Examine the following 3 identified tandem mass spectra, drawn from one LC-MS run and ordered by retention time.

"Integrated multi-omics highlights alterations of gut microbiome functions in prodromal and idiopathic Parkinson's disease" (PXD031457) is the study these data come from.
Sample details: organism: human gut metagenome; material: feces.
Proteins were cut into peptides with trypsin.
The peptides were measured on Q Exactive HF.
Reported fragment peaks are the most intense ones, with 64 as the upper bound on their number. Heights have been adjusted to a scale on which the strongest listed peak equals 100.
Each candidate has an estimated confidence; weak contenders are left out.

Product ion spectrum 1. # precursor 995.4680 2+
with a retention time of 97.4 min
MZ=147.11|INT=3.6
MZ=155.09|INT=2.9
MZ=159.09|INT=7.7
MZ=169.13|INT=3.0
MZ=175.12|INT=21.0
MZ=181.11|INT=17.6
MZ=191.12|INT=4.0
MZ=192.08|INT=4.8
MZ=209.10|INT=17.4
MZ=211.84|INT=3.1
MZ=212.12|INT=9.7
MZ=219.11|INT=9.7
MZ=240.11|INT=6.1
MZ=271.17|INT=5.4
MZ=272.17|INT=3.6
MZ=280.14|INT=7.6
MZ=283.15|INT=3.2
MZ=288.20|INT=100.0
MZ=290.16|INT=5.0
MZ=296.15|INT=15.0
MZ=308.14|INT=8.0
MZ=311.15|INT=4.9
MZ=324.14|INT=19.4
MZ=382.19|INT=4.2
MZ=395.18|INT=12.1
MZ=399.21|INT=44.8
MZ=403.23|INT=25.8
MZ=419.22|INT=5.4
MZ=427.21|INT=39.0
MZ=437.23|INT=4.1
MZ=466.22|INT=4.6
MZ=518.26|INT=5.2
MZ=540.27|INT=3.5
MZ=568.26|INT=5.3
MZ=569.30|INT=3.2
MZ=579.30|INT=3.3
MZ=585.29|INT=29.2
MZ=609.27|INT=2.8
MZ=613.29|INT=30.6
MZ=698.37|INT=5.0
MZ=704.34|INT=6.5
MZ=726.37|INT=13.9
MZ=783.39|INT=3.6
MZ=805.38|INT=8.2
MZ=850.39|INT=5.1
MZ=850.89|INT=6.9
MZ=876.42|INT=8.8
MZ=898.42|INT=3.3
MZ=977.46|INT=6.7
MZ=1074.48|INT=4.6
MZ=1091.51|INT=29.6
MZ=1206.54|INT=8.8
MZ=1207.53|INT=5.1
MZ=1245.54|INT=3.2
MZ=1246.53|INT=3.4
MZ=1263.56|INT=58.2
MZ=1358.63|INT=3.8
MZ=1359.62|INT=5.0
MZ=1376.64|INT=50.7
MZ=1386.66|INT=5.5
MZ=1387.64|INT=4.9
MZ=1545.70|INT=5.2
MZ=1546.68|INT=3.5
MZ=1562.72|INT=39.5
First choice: FAAHWLGDNTATWDDLR isolated at M+1 (0.99)
Elemental formula: C90H125N25O27 | Calculated mass: 1987.9177 Da
Fragment annotation:
MZ=147.11|INT=3.6 "unassigned"
MZ=155.09|INT=2.9 "unassigned"
MZ=159.09|INT=7.7 "imm W"
MZ=169.13|INT=3.0 "unassigned"
MZ=175.12|INT=21.0 "y1+"
MZ=181.11|INT=17.6 "int AH-CO"
MZ=191.12|INT=4.0 "a2+"
MZ=192.08|INT=4.8 "unassigned"
MZ=209.10|INT=17.4 "int AH"
MZ=211.84|INT=3.1 "unassigned"
MZ=212.12|INT=9.7 "unassigned"
MZ=219.11|INT=9.7 "b2+"
MZ=240.11|INT=6.1 "unassigned"
MZ=271.17|INT=5.4 "y2-NH3+"
MZ=272.17|INT=3.6 "unassigned"
MZ=280.14|INT=7.6 "int AAH"
MZ=283.15|INT=3.2 "unassigned"
MZ=288.20|INT=100.0 "y2+"
MZ=290.16|INT=5.0 "unassigned"
MZ=296.15|INT=15.0 "int HW-CO"
MZ=308.14|INT=8.0 "unassigned"
MZ=311.15|INT=4.9 "unassigned"
MZ=324.14|INT=19.4 "int HW"
MZ=382.19|INT=4.2 "unassigned"
MZ=395.18|INT=12.1 "int AHW"
MZ=399.21|INT=44.8 "a4+"
MZ=403.23|INT=25.8 "y3+"
MZ=419.22|INT=5.4 "unassigned"
MZ=427.21|INT=39.0 "b4+"
MZ=437.23|INT=4.1 "int HWL"
MZ=466.22|INT=4.6 "int AAHW"
MZ=518.26|INT=5.2 "y4+"
MZ=540.27|INT=3.5 "unassigned"
MZ=568.26|INT=5.3 "unassigned"
MZ=569.30|INT=3.2 "unassigned"
MZ=579.30|INT=3.3 "unassigned"
MZ=585.29|INT=29.2 "a5+"
MZ=609.27|INT=2.8 "unassigned"
MZ=613.29|INT=30.6 "b5+"
MZ=698.37|INT=5.0 "a6+"
MZ=704.34|INT=6.5 "y5+"
MZ=726.37|INT=13.9 "b6+"
MZ=783.39|INT=3.6 "b7+"
MZ=805.38|INT=8.2 "y6+"
MZ=850.39|INT=5.1 "y14++"
MZ=850.89|INT=6.9 "y14++ isotope"
MZ=876.42|INT=8.8 "y7+"
MZ=898.42|INT=3.3 "b8+"
MZ=977.46|INT=6.7 "y8+"
MZ=1074.48|INT=4.6 "y9-NH3+"
MZ=1091.51|INT=29.6 "y9+"
MZ=1206.54|INT=8.8 "y10+"
MZ=1207.53|INT=5.1 "unassigned"
MZ=1245.54|INT=3.2 "y11-H2O+"
MZ=1246.53|INT=3.4 "y11-NH3+"
MZ=1263.56|INT=58.2 "y11+"
MZ=1358.63|INT=3.8 "y12-H2O+"
MZ=1359.62|INT=5.0 "y12-NH3+"
MZ=1376.64|INT=50.7 "y12+"
MZ=1386.66|INT=5.5 "unassigned"
MZ=1387.64|INT=4.9 "unassigned"
MZ=1545.70|INT=5.2 "y13-NH3+"
MZ=1546.68|INT=3.5 "unassigned"
MZ=1562.72|INT=39.5 "y13+"

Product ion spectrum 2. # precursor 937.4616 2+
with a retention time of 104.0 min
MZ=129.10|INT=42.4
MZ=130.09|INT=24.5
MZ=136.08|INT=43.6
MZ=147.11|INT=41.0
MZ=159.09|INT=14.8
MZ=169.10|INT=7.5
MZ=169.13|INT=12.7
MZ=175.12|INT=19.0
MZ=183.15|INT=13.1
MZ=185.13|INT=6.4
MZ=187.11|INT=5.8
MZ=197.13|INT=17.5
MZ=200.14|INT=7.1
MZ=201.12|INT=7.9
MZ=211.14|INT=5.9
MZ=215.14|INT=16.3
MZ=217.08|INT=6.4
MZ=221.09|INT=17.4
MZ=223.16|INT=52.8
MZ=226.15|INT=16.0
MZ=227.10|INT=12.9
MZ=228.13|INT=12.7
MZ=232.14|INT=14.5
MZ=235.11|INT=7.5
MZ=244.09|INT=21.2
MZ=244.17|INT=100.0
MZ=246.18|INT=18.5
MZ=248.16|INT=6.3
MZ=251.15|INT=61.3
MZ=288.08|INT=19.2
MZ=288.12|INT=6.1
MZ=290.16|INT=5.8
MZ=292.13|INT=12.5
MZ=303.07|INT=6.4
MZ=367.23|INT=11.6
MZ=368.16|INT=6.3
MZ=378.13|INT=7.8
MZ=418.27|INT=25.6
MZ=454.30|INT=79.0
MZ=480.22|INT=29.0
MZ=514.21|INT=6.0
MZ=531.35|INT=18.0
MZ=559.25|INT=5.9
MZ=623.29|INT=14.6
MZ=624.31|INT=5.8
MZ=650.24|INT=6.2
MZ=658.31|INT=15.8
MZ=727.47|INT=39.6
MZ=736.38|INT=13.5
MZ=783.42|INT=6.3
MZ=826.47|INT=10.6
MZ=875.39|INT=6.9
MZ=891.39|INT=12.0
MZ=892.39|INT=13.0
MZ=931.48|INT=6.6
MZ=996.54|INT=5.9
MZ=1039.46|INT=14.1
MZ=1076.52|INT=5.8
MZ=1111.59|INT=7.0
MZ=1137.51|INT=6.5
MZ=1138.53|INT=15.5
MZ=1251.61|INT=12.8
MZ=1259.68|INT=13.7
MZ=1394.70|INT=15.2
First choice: HLGGDPENAFVIFDDVK isolated at M+1 (0.85)
Elemental formula: C85H125N21O27 | Calculated mass: 1871.9054 Da
Fragment annotation:
MZ=129.10|INT=42.4 "y1-H2O+"
MZ=130.09|INT=24.5 "y1-NH3+"
MZ=136.08|INT=43.6 "unassigned"
MZ=147.11|INT=41.0 "y1+"
MZ=159.09|INT=14.8 "unassigned"
MZ=169.10|INT=7.5 "unassigned"
MZ=169.13|INT=12.7 "unassigned"
MZ=175.12|INT=19.0 "unassigned"
MZ=183.15|INT=13.1 "unassigned"
MZ=185.13|INT=6.4 "unassigned"
MZ=187.11|INT=5.8 "unassigned"
MZ=197.13|INT=17.5 "unassigned"
MZ=200.14|INT=7.1 "unassigned"
MZ=201.12|INT=7.9 "unassigned"
MZ=211.14|INT=5.9 "unassigned"
MZ=215.14|INT=16.3 "unassigned"
MZ=217.08|INT=6.4 "unassigned"
MZ=221.09|INT=17.4 "unassigned"
MZ=223.16|INT=52.8 "a2+"
MZ=226.15|INT=16.0 "unassigned"
MZ=227.10|INT=12.9 "unassigned"
MZ=228.13|INT=12.7 "int LGG"
MZ=232.14|INT=14.5 "unassigned"
MZ=235.11|INT=7.5 "unassigned"
MZ=244.09|INT=21.2 "unassigned"
MZ=244.17|INT=100.0 "unassigned"
MZ=246.18|INT=18.5 "y2+"
MZ=248.16|INT=6.3 "unassigned"
MZ=251.15|INT=61.3 "b2+"
MZ=288.08|INT=19.2 "unassigned"
MZ=288.12|INT=6.1 "unassigned"
MZ=290.16|INT=5.8 "b3-H2O+"
MZ=292.13|INT=12.5 "unassigned"
MZ=303.07|INT=6.4 "unassigned"
MZ=367.23|INT=11.6 "unassigned"
MZ=368.16|INT=6.3 "unassigned"
MZ=378.13|INT=7.8 "int FDD"
MZ=418.27|INT=25.6 "unassigned"
MZ=454.30|INT=79.0 "unassigned"
MZ=480.22|INT=29.0 "b5+"
MZ=514.21|INT=6.0 "unassigned"
MZ=531.35|INT=18.0 "unassigned"
MZ=559.25|INT=5.9 "int PENAF"
MZ=623.29|INT=14.6 "y5+"
MZ=624.31|INT=5.8 "unassigned"
MZ=650.24|INT=6.2 "unassigned"
MZ=658.31|INT=15.8 "unassigned"
MZ=727.47|INT=39.6 "unassigned"
MZ=736.38|INT=13.5 "y6+"
MZ=783.42|INT=6.3 "unassigned"
MZ=826.47|INT=10.6 "unassigned"
MZ=875.39|INT=6.9 "unassigned"
MZ=891.39|INT=12.0 "b9+"
MZ=892.39|INT=13.0 "unassigned"
MZ=931.48|INT=6.6 "unassigned"
MZ=996.54|INT=5.9 "unassigned"
MZ=1039.46|INT=14.1 "unassigned"
MZ=1076.52|INT=5.8 "unassigned"
MZ=1111.59|INT=7.0 "unassigned"
MZ=1137.51|INT=6.5 "unassigned"
MZ=1138.53|INT=15.5 "unassigned"
MZ=1251.61|INT=12.8 "unassigned"
MZ=1259.68|INT=13.7 "unassigned"
MZ=1394.70|INT=15.2 "unassigned"

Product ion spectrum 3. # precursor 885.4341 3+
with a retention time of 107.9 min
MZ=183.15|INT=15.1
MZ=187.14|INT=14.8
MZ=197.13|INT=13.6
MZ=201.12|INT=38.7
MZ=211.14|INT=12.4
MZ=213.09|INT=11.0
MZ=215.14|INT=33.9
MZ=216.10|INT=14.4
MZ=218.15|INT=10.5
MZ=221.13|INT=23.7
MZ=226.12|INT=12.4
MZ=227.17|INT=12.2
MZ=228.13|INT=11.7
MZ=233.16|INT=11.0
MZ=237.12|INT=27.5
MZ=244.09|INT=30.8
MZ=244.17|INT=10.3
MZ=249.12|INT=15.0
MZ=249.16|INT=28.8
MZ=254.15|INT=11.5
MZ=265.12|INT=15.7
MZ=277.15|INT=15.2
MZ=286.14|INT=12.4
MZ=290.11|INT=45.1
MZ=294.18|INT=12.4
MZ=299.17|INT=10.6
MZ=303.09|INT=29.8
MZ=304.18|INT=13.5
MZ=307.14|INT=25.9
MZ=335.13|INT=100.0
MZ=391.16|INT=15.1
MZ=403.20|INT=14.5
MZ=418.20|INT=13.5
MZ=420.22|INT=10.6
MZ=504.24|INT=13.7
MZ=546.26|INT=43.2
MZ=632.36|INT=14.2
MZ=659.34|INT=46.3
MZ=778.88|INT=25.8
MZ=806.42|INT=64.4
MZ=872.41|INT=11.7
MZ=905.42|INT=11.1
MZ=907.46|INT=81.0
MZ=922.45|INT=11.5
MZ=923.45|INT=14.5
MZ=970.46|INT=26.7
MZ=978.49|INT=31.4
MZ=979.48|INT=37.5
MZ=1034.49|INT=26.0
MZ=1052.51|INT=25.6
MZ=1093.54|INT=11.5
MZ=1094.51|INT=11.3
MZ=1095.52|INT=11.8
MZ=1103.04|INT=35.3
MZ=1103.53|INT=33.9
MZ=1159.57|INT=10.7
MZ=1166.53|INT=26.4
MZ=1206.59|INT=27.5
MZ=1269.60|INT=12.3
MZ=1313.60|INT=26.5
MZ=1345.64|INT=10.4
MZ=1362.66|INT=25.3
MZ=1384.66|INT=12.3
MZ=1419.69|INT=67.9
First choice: GNYLTFLTADHGGVNNATFLQDQR isolated at M+2 (0.99)
Elemental formula: C116H174N34O38 | Calculated mass: 2651.2728 Da
Fragment annotation:
MZ=183.15|INT=15.1 "unassigned"
MZ=187.14|INT=14.8 "int LT-CO"
MZ=197.13|INT=13.6 "int LT-H2O"
MZ=201.12|INT=38.7 "unassigned"
MZ=211.14|INT=12.4 "unassigned"
MZ=213.09|INT=11.0 "unassigned"
MZ=215.14|INT=33.9 "int LT"
MZ=216.10|INT=14.4 "int QD-CO"
MZ=218.15|INT=10.5 "unassigned"
MZ=221.13|INT=23.7 "int TF-CO"
MZ=226.12|INT=12.4 "unassigned"
MZ=227.17|INT=12.2 "unassigned"
MZ=228.13|INT=11.7 "unassigned"
MZ=233.16|INT=11.0 "unassigned"
MZ=237.12|INT=27.5 "unassigned"
MZ=244.09|INT=30.8 "int QD"
MZ=244.17|INT=10.3 "unassigned"
MZ=249.12|INT=15.0 "int TF"
MZ=249.16|INT=28.8 "int YL-CO"
MZ=254.15|INT=11.5 "unassigned"
MZ=265.12|INT=15.7 "y4-NH3++"
MZ=277.15|INT=15.2 "int YL"
MZ=286.14|INT=12.4 "unassigned"
MZ=290.11|INT=45.1 "unassigned"
MZ=294.18|INT=12.4 "unassigned"
MZ=299.17|INT=10.6 "unassigned"
MZ=303.09|INT=29.8 "unassigned"
MZ=304.18|INT=13.5 "unassigned"
MZ=307.14|INT=25.9 "a3+"
MZ=335.13|INT=100.0 "b3+"
MZ=391.16|INT=15.1 "unassigned"
MZ=403.20|INT=14.5 "unassigned"
MZ=418.20|INT=13.5 "y3+"
MZ=420.22|INT=10.6 "unassigned"
MZ=504.24|INT=13.7 "int FLQD"
MZ=546.26|INT=43.2 "y4+"
MZ=632.36|INT=14.2 "unassigned"
MZ=659.34|INT=46.3 "y5+"
MZ=778.88|INT=25.8 "y14++"
MZ=806.42|INT=64.4 "y6+"
MZ=872.41|INT=11.7 "unassigned"
MZ=905.42|INT=11.1 "unassigned"
MZ=907.46|INT=81.0 "y7+"
MZ=922.45|INT=11.5 "y17++"
MZ=923.45|INT=14.5 "unassigned"
MZ=970.46|INT=26.7 "y18-NH3++"
MZ=978.49|INT=31.4 "y8+"
MZ=979.48|INT=37.5 "unassigned"
MZ=1034.49|INT=26.0 "unassigned"
MZ=1052.51|INT=25.6 "y19++"
MZ=1093.54|INT=11.5 "unassigned"
MZ=1094.51|INT=11.3 "y20-NH3++"
MZ=1095.52|INT=11.8 "unassigned"
MZ=1103.04|INT=35.3 "y20++"
MZ=1103.53|INT=33.9 "unassigned"
MZ=1159.57|INT=10.7 "y21++"
MZ=1166.53|INT=26.4 "b22-H2O++"
MZ=1206.59|INT=27.5 "y10+"
MZ=1269.60|INT=12.3 "unassigned"
MZ=1313.60|INT=26.5 "unassigned"
MZ=1345.64|INT=10.4 "y12-NH3+"
MZ=1362.66|INT=25.3 "y12+"
MZ=1384.66|INT=12.3 "unassigned"
MZ=1419.69|INT=67.9 "y13+"